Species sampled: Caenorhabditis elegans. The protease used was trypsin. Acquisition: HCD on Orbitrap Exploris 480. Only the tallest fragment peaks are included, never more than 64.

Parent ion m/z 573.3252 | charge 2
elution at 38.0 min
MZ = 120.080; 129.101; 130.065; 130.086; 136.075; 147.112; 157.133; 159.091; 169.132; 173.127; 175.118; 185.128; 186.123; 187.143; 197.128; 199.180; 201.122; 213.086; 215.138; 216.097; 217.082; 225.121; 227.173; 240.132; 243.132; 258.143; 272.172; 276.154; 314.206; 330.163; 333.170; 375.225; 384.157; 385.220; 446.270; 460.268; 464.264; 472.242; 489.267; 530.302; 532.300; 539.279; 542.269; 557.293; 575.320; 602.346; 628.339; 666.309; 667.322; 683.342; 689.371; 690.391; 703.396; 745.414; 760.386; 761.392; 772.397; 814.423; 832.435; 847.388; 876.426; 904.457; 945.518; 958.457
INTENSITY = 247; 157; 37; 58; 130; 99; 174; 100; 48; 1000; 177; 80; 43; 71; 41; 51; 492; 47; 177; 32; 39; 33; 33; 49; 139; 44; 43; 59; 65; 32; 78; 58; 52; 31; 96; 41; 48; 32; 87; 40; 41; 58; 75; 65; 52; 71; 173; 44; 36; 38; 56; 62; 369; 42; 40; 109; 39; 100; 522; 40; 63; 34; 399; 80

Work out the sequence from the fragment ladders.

Precursor m/z 573.3252, charge 2+, neutral mass 1144.636 Da.

y ions: C-terminus first, starting mass water plus a proton (19.018):
y1 147.112: +128.094 = K
y2 276.154: +129.042 = E
y3 375.225: +99.071 = V
y4 489.267: +114.042 = N
y5 602.346: +113.079 = L/I
y6 703.396: +101.050 = T
y7 832.435: +129.039 = E
y8 945.518: +113.083 = L/I
Spacing between the final y ion and MH+: 200.13 = a mass that would fit L/I + S, or T + V

With a proton (1.007) as the starting point, the b ladder from the N-terminus reads:
b2 201.122: +200.115 = a mass that would fit L/I + S, or T + V
b3 314.206: +113.084 = L/I

Combined: <200.115>LETLNVEK. These steps give only the mass of each gap. L is written for L/I.

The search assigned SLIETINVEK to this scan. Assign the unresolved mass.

200.115 = SL (calculated 200.116)
The whole peptide comes to 1144.634 Da, against 1144.636 measured.

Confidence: 0.99
Fragment matches: [(129.101, "y1-H2O"), (130.086, "y1-NH3"), (147.112, "y1"), (173.127, "a2"), (187.143, "internal TI-CO"), (197.128, "internal TI-H2O"), (199.180, "internal LI-CO"), (201.122, "b2"), (215.138, "internal TI"), (225.121, "internal IE-H2O"), (227.173, "internal LI"), (243.132, "internal IE"), (258.143, "y2-H2O"), (276.154, "y2"), (314.206, "b3"), (375.225, "y3"), (464.264, "y8-H2O++"), (472.242, "y4-NH3"), (489.267, "y4"), (602.346, "y5"), (703.396, "y6"), (814.423, "y7-H2O"), (832.435, "y7"), (945.518, "y8")]